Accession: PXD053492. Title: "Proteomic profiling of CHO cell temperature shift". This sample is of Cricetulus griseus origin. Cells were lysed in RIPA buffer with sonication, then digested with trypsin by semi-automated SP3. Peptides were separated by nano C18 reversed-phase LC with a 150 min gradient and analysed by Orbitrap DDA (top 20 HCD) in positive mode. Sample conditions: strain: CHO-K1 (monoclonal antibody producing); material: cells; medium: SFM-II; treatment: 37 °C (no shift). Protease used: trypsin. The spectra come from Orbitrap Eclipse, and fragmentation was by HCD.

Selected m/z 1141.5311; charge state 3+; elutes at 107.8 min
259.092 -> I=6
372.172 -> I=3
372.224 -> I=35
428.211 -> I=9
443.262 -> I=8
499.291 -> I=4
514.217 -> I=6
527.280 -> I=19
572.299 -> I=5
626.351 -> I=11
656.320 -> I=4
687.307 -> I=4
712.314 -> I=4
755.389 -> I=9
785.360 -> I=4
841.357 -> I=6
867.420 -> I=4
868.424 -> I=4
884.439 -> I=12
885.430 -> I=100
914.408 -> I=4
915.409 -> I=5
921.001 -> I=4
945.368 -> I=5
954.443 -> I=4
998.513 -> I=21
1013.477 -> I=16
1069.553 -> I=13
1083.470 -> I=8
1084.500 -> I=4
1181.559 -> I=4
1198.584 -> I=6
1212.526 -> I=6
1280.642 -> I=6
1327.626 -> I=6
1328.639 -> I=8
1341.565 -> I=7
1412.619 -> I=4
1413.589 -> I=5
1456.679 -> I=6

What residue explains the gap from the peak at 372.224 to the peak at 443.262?
Gap of 71.038 observed, consistent with residue mass 71.037 for alanine (A).

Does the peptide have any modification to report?
No reportable modification.

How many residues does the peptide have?
It contains 32 residues.

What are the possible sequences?
GAVAEVVEEEPAVEADEELEEEALPTDEAPQK [confident]

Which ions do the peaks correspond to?
259.09 EE internal | 372.22 y3 | 428.21 b5 | 443.26 y4 | 499.29 a6 | 514.22 PTDEA internal | 527.28 b6 | 572.30 y5 | 626.35 b7 | 755.39 b8 | 867.42 y8-H2O | 884.44 b9 | 885.43 y8 | 998.51 y9 | 1013.48 b10 | 1069.55 y10 | 1181.56 b12 | 1198.58 y11 | 1280.64 b13 | 1327.63 y12 | 1328.64 y12+i | 1456.68 y13

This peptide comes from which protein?
Small subunit processome component 20-like (Utp20, G3H683), residues 874 to 905.

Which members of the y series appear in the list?
y3, y4, y5, y8, y9, y10, y11, y12 and y13.